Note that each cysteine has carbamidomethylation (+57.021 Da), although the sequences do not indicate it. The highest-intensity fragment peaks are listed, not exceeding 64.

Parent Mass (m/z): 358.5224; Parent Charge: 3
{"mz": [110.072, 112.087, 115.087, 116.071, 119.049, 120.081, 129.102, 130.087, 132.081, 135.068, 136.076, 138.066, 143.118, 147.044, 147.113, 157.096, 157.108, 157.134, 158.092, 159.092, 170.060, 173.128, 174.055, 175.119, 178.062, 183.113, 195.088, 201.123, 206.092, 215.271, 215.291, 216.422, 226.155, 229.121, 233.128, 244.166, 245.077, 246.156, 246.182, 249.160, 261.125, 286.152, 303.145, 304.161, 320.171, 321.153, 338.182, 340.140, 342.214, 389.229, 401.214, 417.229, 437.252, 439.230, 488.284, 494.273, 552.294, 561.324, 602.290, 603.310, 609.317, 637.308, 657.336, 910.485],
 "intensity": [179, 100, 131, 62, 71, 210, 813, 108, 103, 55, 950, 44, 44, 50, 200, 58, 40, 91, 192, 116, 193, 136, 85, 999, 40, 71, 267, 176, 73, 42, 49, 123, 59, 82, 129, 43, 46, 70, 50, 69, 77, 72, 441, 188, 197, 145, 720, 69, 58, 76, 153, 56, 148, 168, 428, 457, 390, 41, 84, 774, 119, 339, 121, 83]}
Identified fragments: 175.119 (y1 +R), 338.182 (y2 +Y), 437.252 (y3 +V), 494.273 (y4 +G), 657.336 (y5 +Y), 910.485 (y7 +RP), 320.171 (b2 +YR), 417.229 (b3 +P), 637.308 (b5 +YG), 157.108 (y1-H2O), 158.092 (y1-NH3), 321.153 (y2-NH3), 303.145 (b2-NH3), 389.229 (a3), 609.317 (a5), 129.102 (internal-GV-CO), 157.096 (internal-GV), 233.128 (internal-PY-CO), 261.125 (internal-PY), 112.087 (Imm-R-NH3), 136.076 (Imm-Y)
Peptide call: YRPYGVYR
Confidence: 0.99
Chemical formula: C51H72N14O12
Monoisotopic mass: 1072.5454 Da
Share of listed intensity explained: 53%
Organism: Brachypodium distachyon
Neutral mass: 1072.545 Da

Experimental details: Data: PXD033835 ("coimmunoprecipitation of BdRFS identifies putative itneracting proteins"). Sample: Brachypodium distachyon. Conditions of this sample: material: leaf; health: healthy; extract: co-immunoprecipitation eluate, in-gel trypsin digest. The protein sample was treated with trypsin for digestion. The instrument was Q Exactive HF. Charge deconvolution was applied to those fragments whose charge was readable.